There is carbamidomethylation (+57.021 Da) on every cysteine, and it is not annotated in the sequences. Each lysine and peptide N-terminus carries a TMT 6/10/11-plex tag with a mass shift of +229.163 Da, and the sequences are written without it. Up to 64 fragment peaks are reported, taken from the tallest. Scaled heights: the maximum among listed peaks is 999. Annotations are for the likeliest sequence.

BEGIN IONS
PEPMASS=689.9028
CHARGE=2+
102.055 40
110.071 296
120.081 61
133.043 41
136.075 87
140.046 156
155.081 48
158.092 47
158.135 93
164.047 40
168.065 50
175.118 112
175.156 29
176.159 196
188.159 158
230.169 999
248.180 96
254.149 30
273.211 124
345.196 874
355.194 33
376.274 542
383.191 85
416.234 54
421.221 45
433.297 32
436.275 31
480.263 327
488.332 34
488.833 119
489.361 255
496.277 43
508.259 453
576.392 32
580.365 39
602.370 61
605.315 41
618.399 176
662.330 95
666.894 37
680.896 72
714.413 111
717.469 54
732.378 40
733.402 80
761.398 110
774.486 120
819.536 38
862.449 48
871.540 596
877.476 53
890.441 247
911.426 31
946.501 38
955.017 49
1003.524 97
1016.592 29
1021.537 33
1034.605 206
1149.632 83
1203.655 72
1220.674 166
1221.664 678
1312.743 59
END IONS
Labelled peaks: 102.055: imm. E; 136.075: imm. Y; 155.081: internal PG; 230.169: tag ion; 254.149: internal PGV; 345.196: b1; 376.274: y1; 383.191: internal PGVE; 436.275: y6++; 480.263: a2; 489.361: y2; 496.277: internal PGVEI; 508.259: b2; 605.315: b3; 618.399: y3; 662.330: b4; 680.896: parent-H2O++; 717.469: y4; 733.402: a5; 761.398: b5; 774.486: y5; 862.449: a6; 871.540: y6; 890.441: b6; 1003.524: b7; 1016.592: y7-H2O; 1034.605: y7
Hits:
1. DYPGVEIK [confident, 99%]
Modified residues: only the fixed ones
Molecular formula: C58[13C]8H105N11[15N]2O18
Calculated monoisotopic mass: 1377.7910 Da
Explained intensity: 63%
Cleavages seen: 7 of 7
Taxon: Nematostella vectensis
Precursor neutral mass: 1377.791 Da

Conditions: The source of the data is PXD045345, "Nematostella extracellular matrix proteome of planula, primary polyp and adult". Biological source: Nematostella vectensis. The sample: material: decellularized mesoglea (extracellular matrix). The protein sample was treated with trypsin for digestion. Spectra from Q Exactive.